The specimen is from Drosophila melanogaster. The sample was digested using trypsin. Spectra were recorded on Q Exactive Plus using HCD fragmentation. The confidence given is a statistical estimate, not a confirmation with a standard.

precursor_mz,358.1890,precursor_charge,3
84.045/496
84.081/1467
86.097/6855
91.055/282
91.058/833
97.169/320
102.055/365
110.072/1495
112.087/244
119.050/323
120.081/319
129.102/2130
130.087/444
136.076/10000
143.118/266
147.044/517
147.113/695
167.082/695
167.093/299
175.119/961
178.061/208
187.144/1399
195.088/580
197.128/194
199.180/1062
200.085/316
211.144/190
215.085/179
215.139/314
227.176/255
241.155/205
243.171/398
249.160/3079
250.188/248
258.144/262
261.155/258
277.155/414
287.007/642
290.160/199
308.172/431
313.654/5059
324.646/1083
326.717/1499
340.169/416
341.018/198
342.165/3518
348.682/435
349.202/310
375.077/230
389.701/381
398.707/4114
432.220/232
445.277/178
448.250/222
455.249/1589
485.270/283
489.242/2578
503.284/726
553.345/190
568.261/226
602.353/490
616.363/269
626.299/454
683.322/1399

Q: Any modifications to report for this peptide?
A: No, none.

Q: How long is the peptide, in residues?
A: The peptide has 9 residues.

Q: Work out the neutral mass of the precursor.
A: In daltons, 1071.545, from (m/z − 1.00728) × 3.

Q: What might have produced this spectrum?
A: YLLGHGQER
Estimated probability: 0.99

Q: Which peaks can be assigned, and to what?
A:
  84.05 imm(E-H2O)
  86.10 imm(L/I)
  102.06 imm(E)
  110.07 imm(H)
  112.09 imm(R-NH3)
  136.08 imm(Y)
  167.09 internal GH-CO
  175.12 y1
  195.09 internal GH
  199.18 internal LL-CO
  227.18 internal LL
  249.16 a2
  277.16 b2
  308.17 internal LGH
  313.65 y5(2+)
  342.17 y6(2+)
  389.70 y7-H2O(2+)
  398.71 y7(2+)
  432.22 y3
  455.25 y8(2+)
  489.24 y4
  626.30 y5
  683.32 y6

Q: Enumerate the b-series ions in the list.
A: b2.